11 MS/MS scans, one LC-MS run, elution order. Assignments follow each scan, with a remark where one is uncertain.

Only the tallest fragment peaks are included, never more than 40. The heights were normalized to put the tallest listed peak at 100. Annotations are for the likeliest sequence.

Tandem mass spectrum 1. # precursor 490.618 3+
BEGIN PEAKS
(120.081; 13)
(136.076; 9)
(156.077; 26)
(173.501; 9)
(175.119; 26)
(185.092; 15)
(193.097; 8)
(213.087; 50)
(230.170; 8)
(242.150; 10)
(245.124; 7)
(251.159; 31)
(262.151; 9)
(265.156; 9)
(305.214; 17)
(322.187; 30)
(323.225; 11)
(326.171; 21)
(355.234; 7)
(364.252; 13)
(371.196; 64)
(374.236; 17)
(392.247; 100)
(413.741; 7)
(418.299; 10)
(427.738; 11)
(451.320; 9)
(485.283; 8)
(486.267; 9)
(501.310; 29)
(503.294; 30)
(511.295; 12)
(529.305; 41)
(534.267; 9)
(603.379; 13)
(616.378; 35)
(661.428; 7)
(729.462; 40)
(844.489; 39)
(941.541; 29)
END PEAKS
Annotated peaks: y1 +R = 175.119, y2 +S = 262.151, y4 +QL = 503.294, y5 +L = 616.378, y6 +L = 729.462, y7 +D = 844.489, y8 +P = 941.541, b1 +(+304.21)-S = 392.247, b2 +H = 529.305, b2++ = 265.156, b4++ +PD = 371.196, b5++ +L = 427.738, y2-NH3 = 245.124, y4-H2O = 485.283, y4-NH3 = 486.267, y7-H2O++ = 413.741, b2-H2O = 511.295, a1 = 364.252, a2 = 501.310, int(PD-CO) = 185.092, int(PD) = 213.087, int(LQ) = 242.150, int(PDL) = 326.171, int(LLQ) = 355.234, intact tag = 305.214
Top candidate: (+304.21)-SHPDLLQLSR
Probability correct: 99%

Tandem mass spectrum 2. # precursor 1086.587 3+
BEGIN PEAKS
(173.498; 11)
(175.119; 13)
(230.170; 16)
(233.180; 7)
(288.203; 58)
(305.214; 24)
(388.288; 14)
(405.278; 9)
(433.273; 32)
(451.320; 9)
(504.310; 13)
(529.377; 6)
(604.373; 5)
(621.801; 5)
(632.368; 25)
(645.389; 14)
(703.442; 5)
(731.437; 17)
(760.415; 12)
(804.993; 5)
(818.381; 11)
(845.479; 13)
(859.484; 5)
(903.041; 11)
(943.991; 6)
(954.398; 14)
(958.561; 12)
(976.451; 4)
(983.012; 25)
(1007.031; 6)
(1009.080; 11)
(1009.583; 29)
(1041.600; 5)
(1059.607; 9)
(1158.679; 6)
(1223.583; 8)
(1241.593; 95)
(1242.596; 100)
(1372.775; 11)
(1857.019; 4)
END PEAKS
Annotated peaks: y1 +R = 175.119, y2 +I = 288.203, y7 = 818.381, y9 +GT = 976.451, y12 +PPA = 1241.593, b1 +(+304.21)-Q = 433.273, b2 +A = 504.310, b3 +Q = 632.368, b4 +V = 731.437, b5 +N = 845.479, b6 +L = 958.561, b7 +T = 1059.607, b8 +V = 1158.679, b10 +VD = 1372.775, b11++ +K(+304.21) = 903.041, b13++ +PD = 1009.080, y12-H2O = 1223.583, b7-H2O = 1041.600, a1 = 405.278, a3 = 604.373, a4 = 703.442, int(DK(+304.21)P) = 645.389, int(DK(+304.21)PD) = 760.415, intact tag = 305.214, y12 isotope = 1242.596
Top candidate: (+304.21)-QAQVNLTVVDK(+304.21)PDPPAGTPC(+57.02)ASDIR
Probability correct: 99%

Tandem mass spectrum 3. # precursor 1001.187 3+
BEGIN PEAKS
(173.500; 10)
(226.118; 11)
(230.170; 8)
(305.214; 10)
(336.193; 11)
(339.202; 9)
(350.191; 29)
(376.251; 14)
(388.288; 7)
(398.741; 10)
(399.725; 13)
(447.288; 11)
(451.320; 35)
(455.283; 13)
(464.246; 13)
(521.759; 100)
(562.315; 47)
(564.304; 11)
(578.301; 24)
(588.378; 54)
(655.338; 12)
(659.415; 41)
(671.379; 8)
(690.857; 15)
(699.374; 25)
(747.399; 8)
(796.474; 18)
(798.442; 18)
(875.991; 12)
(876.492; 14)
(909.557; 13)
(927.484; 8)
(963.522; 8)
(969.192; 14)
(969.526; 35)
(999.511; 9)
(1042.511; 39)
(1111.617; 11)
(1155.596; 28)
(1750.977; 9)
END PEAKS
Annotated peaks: y1 +K(+304.21) = 451.320, y7++ = 564.304, intact tag = 305.214
Top candidate: (+304.21)-STGSWSIEEVLFHPNYDINGK(+304.21)
Probability correct: 60%
Other candidates: (+304.21)-YRNLNC(+57.02)EAGSLLC(+57.02)HRGHHAK(+304.21) (5%); another sequence or form (35%)
The evidence is split between these peptides.

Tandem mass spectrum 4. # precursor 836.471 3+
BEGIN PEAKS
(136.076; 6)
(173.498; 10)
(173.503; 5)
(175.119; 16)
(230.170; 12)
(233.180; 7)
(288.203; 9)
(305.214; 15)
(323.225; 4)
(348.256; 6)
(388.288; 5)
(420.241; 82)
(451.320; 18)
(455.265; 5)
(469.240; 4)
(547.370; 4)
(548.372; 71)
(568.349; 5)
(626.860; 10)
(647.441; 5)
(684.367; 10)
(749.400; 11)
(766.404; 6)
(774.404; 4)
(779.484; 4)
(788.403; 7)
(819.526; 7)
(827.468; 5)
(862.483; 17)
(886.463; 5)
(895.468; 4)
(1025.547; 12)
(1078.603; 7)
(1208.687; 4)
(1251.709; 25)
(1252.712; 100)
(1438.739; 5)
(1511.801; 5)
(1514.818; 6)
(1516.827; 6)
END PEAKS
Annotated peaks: y1 +K(+304.21) = 451.320, y2 +P = 548.372, y3 +V = 647.441, y5 +TA = 819.526, b1 +(+304.21)-D = 420.241, b4 +VTE = 749.400, b5 +L = 862.483, b6 +Y = 1025.547, b10 = 1438.739, b11++ +H = 788.403, b13++ +LT = 895.468, b13-H2O++ = 886.463, immonium Y = 136.076, intact tag = 305.214
Top candidate: (+304.21)-DVTELYLEGNHLTAVPK(+304.21)
Probability correct: 99%

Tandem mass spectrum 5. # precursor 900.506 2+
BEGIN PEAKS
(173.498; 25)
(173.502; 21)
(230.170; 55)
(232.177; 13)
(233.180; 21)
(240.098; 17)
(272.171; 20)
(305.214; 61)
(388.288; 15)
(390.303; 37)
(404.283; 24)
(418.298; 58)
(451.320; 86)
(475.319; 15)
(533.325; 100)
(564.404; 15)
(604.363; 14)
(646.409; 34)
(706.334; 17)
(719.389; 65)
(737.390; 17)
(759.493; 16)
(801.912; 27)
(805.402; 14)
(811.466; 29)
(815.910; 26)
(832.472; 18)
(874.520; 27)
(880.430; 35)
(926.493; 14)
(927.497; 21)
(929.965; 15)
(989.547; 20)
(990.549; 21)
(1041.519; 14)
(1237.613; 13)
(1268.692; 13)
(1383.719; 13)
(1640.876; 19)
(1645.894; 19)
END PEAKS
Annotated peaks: y1 +K(+304.21) = 451.320, y2 +I = 564.404, y4 +SC(+57.02) = 811.466, y5 +D = 926.493, y6 +D = 1041.519, b1 +(+304.21)-I = 418.298, b2 +D = 533.325, b3 +L = 646.409, b4 +L = 759.493, b5 +D = 874.520, b6 +D = 989.547, a1 = 390.303, intact tag = 305.214, b6 isotope = 990.549
Top candidate: (+304.21)-IDLLDDSC(+57.02)IK(+304.21)
Probability correct: 99%

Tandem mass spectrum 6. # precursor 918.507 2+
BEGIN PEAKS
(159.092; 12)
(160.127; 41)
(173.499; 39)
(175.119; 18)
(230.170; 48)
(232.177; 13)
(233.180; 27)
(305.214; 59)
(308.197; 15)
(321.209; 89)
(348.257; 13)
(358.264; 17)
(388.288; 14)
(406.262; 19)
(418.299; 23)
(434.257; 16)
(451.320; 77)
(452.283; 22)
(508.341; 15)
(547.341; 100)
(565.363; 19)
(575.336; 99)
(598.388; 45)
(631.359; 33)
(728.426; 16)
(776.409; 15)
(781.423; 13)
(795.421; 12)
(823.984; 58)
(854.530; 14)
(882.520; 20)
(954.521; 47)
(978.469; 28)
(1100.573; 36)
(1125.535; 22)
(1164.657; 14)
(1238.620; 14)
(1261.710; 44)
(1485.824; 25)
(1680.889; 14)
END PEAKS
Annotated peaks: y1 +K(+304.21) = 451.320, y2 +F = 598.388, b1 +(+304.21)-L = 418.299, b4 +NED = 776.409, b6 +SD = 978.469, b7 +F = 1125.535, b8 +I = 1238.620, intact tag = 305.214
Top candidate: (+304.21)-LNEDSDFIFK(+304.21)
Probability correct: 85%
Other candidates: another sequence or form (15%)

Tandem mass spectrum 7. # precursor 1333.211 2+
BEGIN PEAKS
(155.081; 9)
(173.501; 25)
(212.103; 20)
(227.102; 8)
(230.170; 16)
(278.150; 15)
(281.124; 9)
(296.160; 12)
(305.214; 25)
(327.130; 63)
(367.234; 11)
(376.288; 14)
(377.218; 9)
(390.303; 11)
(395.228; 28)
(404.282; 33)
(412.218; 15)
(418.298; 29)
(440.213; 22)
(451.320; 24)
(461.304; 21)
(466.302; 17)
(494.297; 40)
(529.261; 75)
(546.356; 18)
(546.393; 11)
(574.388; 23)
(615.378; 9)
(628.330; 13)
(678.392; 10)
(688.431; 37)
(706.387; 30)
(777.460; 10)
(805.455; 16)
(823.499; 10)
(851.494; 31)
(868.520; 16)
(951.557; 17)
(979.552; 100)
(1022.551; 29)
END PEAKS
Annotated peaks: y1 +K(+304.21) = 451.320, b1 +(+304.21)-L = 418.298, b2 +Q = 546.356, b3 +C(+57.02) = 706.387, b4 +V = 805.455, y2-H2O = 546.393, a1 = 390.303, a3 = 678.392, a4 = 777.460, intact tag = 305.214
Top candidate: (+304.21)-LQC(+57.02)VPNPELLQTEDC(+57.02)LK(+304.21)
Probability correct: 90%

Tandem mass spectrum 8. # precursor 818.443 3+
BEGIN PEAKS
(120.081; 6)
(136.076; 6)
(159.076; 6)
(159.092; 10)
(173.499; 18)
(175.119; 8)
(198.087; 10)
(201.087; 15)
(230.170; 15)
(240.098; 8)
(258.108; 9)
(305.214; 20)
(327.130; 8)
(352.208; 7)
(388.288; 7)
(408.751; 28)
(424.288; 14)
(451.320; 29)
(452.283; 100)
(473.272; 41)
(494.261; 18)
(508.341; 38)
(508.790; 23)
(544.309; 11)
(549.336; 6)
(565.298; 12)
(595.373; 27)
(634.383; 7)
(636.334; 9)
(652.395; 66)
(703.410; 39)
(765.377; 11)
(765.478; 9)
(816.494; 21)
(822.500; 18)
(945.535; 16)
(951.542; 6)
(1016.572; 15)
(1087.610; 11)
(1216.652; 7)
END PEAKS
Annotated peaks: y1 +K(+304.21) = 451.320, y2 +G = 508.341, y3 +S = 595.373, y4 +G = 652.395, y5 +L = 765.478, y6 +G = 822.500, y7 +E = 951.542, b1 +(+304.21)-F = 452.283, b2 +P = 549.336, b4 +PG = 703.410, b5 +L = 816.494, b6 +E = 945.535, b7 +A = 1016.572, b8 +A = 1087.610, b9 +E = 1216.652, y4-H2O = 634.383, a1 = 424.288, int(SA) = 159.076, int(EA) = 201.087, int(EQ-H2O) = 240.098, int(EQ) = 258.108, int(PPGLE) = 494.261, int(PPGLEA) = 565.298, immonium F = 120.081, intact tag = 305.214
Top candidate: (+304.21)-FPPGLEAAEQSAEGLGSGK(+304.21)
Probability correct: 99%

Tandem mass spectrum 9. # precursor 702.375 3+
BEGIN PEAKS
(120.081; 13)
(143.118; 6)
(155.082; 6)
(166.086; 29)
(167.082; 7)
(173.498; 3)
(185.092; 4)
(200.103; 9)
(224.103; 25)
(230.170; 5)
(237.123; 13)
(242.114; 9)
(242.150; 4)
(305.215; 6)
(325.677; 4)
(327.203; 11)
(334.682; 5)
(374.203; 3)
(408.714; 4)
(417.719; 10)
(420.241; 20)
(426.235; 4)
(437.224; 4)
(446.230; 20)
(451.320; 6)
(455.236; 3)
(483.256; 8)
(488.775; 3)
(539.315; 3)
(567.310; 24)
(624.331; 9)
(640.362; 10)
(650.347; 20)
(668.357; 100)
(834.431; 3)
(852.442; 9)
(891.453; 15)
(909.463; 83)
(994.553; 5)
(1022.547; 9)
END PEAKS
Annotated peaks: y6 = 640.362, y8 +DP = 852.442, y9 +G = 909.463, y9++ = 455.236, y10 +L = 1022.547, y8-H2O = 834.431, y8-H2O++ = 417.719, y9-H2O = 891.453, y9-H2O++ = 446.230, immonium F = 120.081
Top candidate: (+304.21)-RVSSDFSLGDPGHLTGR
Probability correct: 35%
Other candidates: another sequence or form (65%)

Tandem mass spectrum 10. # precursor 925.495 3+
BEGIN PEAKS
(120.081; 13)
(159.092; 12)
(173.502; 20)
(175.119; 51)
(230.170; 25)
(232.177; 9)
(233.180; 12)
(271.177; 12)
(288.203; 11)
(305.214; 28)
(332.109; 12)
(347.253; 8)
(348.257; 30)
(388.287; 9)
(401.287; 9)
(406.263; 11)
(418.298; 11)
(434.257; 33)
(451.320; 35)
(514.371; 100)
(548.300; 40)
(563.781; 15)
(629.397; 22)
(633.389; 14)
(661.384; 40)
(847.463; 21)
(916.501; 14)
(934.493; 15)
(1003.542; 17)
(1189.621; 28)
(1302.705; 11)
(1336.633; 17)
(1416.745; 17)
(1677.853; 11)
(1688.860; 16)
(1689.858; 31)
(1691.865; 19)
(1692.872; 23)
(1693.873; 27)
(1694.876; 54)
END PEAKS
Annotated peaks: y1 +R = 175.119, y13++ = 847.463, b2 +(+304.21)-QD = 548.300, b3 +I = 661.384, b5 +SW = 934.493, a3 = 633.389, immonium F = 120.081, immonium W = 159.092, intact tag = 305.214
Top candidate: (+304.21)-QDISWFDDPK(+304.21)NTTGALTTR
Probability correct: 50%
Other candidates: another sequence or form (50%)

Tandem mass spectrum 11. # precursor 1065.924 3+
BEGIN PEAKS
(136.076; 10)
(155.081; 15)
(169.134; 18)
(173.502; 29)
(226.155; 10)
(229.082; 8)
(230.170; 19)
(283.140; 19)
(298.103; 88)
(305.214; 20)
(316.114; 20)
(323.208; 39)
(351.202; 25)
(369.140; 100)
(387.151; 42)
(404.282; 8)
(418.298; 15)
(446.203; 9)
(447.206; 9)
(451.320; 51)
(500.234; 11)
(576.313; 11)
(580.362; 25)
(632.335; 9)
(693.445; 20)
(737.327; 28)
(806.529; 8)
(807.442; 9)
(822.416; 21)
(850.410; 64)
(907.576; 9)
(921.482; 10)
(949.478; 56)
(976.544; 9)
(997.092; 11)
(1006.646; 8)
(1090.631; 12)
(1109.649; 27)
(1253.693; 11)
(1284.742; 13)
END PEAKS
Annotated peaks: y1 +K(+304.21) = 451.320, y2 +E = 580.362, y3 +L = 693.445, y4 +L = 806.529, y5 +T = 907.576, y6 +V = 1006.646, b2 +(+42.01)-GE = 229.082, b3 +S = 316.114, b4 +A = 387.151, b5 +L = 500.234, b3-H2O = 298.103, b4-H2O = 369.140, int(PG) = 155.081, int(PAGG) = 283.140, int(PGPV) = 351.202, intact tag = 305.214
Top candidate: (+42.01)-GESALEPGPVPGAPAGGPVHAVTVVTLLEK(+304.21)
Probability correct: 90%

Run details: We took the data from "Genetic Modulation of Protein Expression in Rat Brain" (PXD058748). Sample species: Rattus norvegicus. Experimental condition: material: whole brain. Digestion enzyme: trypsin. Tandem mass spectra were obtained on Orbitrap Fusion by means of HCD fragmentation.